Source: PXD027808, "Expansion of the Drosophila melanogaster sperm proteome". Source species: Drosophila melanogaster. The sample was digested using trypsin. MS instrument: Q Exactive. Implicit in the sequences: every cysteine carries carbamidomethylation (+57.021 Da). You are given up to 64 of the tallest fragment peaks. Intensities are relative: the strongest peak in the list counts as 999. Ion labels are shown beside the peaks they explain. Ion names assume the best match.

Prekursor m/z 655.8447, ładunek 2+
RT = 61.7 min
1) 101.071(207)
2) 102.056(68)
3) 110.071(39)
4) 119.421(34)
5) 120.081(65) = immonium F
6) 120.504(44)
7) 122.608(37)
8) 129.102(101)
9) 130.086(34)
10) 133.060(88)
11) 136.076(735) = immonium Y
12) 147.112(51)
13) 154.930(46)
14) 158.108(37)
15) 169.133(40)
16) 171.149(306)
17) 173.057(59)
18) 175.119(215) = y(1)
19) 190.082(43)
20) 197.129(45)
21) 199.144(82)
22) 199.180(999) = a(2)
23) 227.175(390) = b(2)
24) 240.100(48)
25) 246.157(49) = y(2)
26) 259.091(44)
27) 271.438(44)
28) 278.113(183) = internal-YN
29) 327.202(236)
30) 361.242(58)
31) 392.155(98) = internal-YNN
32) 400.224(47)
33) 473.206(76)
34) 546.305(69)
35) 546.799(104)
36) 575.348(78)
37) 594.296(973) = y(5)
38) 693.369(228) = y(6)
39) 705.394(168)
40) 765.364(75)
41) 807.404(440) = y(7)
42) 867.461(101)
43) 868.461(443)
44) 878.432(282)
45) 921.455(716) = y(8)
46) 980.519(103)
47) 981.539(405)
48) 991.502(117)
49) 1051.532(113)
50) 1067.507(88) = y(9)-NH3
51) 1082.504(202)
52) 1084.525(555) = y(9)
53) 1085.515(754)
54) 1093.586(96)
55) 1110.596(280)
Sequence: LLYNNVSNFAR
ID confidence: 99%
Mods: none | Chemical formula: C59H91N17O17 | Calculated mass: 1309.6779 Da | Share of listed intensity explained: 52% | Bond coverage: 7 of 10 | Source protein: Clathrin heavy chain (Chc, P29742) | Position in protein: 1217-1227 | Taxon: Drosophila melanogaster | Residues whose order the peaks leave open: S7-F9